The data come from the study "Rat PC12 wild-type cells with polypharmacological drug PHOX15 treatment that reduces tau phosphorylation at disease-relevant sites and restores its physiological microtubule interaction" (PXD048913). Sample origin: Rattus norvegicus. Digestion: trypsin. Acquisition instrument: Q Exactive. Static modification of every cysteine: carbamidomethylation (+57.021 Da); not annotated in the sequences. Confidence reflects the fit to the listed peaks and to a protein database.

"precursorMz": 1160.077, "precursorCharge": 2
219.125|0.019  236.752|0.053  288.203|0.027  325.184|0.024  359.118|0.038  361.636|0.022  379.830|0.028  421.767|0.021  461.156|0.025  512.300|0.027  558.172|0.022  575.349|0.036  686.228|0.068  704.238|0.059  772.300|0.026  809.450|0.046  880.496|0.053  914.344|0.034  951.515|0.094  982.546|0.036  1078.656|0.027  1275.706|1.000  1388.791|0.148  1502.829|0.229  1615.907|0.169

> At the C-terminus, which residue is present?
Arginine, written R.

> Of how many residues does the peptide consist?
Residues: 21.

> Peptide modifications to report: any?
No, none.

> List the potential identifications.
SEEDNELNLPNLAAAYSSILR (prob. 99%)

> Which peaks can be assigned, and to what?
* 288.203 = y2
* 359.118 = int. EDN
* 461.156 = b4
* 558.172 = b5-NH3
* 575.349 = y5
* 686.228 = b6-H2O
* 704.238 = b6
* 809.450 = y7
* 880.496 = y8
* 914.344 = b8-NH3
* 951.515 = y9
* 1275.706 = y12
* 1388.791 = y13
* 1502.829 = y14
* 1615.907 = y15

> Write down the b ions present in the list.
b4 and b6.

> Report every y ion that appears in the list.
y2, y5, y7, y8, y9, y12, y13, y14 and y15.